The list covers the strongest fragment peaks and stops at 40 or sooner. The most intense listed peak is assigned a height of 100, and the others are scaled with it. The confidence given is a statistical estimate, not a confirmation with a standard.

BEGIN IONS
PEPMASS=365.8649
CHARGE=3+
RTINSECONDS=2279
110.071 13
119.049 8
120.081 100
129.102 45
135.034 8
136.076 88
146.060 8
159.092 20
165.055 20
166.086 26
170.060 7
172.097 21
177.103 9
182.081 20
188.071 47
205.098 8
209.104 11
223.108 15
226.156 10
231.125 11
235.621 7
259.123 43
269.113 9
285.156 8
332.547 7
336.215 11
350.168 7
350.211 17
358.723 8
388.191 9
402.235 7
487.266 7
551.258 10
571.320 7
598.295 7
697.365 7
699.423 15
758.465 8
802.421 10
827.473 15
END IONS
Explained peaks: 136.08 [Y immonium], 182.08 [y(1)], 235.62 [b(4)-NH3(2+)], 269.11 [y(2)], 285.16 [b(5)-NH3(2+)], 350.21 [b(6)(2+)], 487.27 [b(4)], 827.47 [b(7)]
Peptide call: KSRDVLQSY
ID confidence: near certain, 99%
Close rivals: -
Chemical formula: C47H78N14O16 | Calculated monoisotopic mass: 1094.5720 Da | Precursor mass error: +0.8 ppm | Matched intensity: 24% | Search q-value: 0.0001 | From protein: Short transient receptor potential channel 4-associated protein (TRPC4AP, Q8TEL6) | Species: Homo sapiens | Precursor neutral mass: 1094.573 Da

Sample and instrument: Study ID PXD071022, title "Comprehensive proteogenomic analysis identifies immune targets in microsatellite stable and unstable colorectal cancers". Sample from Homo sapiens. The sample: material: primary tumor tissue (colon); clinical group: colorectal adenocarcinoma; extract: HLA class I peptides (W6/32 immunoprecipitation). The workflow contained no protease digestion step. Source instrument: Orbitrap Ascend.